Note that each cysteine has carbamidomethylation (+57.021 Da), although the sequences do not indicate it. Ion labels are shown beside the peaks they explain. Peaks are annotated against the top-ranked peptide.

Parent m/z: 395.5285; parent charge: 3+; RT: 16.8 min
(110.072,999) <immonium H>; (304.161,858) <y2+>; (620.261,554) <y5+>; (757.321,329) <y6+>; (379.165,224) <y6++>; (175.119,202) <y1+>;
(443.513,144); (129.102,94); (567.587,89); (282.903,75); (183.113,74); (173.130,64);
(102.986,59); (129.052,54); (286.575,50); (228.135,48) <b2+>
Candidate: LNSIHSNDER, near certain
Mods: none; Molecular formula: C47H77N17O19; Mass error: +4.6 ppm; Intensity explained: 82%; Cleavages seen: 5 of 9; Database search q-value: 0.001; Order not fixed by the main ion series: L1-N2, S3-I4, S6-D8

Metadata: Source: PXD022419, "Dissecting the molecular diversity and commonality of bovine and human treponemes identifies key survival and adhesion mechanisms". Sample details: material: cell pellet. The enzyme used for digestion was trypsin. Instrument: Q Exactive.